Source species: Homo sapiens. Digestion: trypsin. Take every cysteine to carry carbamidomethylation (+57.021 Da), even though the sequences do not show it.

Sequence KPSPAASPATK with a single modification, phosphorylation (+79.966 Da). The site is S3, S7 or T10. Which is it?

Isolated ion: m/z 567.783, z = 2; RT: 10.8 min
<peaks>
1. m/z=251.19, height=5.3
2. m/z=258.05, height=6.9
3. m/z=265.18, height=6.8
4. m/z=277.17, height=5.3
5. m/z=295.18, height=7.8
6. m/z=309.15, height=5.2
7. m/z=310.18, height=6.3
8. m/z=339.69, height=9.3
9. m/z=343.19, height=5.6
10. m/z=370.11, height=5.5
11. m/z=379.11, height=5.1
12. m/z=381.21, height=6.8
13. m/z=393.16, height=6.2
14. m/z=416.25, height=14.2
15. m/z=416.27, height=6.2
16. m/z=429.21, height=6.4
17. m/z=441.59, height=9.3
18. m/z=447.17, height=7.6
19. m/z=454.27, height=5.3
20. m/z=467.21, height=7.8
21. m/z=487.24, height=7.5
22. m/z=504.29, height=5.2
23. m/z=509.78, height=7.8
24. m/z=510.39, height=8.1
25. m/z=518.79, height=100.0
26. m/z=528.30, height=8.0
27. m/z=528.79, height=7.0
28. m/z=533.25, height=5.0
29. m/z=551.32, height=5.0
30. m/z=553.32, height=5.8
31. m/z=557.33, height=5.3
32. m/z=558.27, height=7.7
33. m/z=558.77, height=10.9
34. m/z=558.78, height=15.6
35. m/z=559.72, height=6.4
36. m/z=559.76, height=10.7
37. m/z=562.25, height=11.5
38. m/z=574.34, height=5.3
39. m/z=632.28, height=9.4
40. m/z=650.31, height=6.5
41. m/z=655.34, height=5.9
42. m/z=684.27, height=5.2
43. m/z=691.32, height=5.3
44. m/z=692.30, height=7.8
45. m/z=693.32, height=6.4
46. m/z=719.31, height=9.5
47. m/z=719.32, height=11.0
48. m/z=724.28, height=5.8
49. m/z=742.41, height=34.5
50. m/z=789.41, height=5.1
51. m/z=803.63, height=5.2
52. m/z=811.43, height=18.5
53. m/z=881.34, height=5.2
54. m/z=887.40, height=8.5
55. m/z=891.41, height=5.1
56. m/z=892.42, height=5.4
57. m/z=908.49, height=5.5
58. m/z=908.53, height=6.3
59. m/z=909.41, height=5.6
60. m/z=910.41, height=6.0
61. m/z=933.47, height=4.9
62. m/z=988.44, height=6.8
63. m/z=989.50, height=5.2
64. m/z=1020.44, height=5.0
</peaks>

The site is S3, and the peptide is written KPS(ph)PAASPATK. Fits S3, not S7: b6 at 632.28 and y8 at 742.41. Compatible with y4 at 416.25, b7 at 719.32 and y8 at 742.41: S3. Not compatible: T10.

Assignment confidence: firm
Matched peaks:
b3-H3PO4 295.18
y4 416.25
precursor-H3PO4^2 518.79
precursor-H2O^2 558.78
b6 632.28
a7 691.32
b7 719.32
y8 742.41
b9-H3PO4 789.41
y9-H3PO4 811.43
b9 887.40
y9-H2O 891.41
y9-H2O M+1 892.42
y10-H3PO4 908.49
y9 909.41
y9 M+1 910.41
b10 988.44